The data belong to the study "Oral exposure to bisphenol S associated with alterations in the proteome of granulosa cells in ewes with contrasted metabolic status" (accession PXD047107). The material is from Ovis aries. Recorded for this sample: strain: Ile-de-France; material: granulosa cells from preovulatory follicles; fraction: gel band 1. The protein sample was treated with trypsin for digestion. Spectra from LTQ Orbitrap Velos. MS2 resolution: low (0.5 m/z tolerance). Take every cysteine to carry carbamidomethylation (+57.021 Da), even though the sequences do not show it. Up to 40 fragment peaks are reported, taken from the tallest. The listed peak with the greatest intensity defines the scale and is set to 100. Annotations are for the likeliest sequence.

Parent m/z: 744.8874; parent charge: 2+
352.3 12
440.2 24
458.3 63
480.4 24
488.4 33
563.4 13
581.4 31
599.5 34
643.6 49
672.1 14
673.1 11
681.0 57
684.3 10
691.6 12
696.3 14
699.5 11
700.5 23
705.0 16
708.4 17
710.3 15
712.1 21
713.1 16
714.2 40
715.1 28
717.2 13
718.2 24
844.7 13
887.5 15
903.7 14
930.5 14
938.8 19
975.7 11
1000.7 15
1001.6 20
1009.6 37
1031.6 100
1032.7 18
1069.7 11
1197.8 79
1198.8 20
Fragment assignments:
- y(4), 458.3
- y(6) +TD[+21.9819], 696.3
- y(8) +SF, 930.5
- y(9) +A, 1001.6
- y(11) +PV, 1197.8
- y(11)^2, 599.5
- y(12)^2 +Y, 681.0
- b(4), 488.4
- b(9), 1031.6
- b(12)^2 or y(12)-H2O^2, 672.1
- b(9)+i, 1032.7
- y(11)+i, 1198.8
Plausible peptides:
- KYPVASFTDPTLK + a sodium ion in place of a proton (+21.982 Da) (site open): probable
Measured neutral mass: 1487.760 Da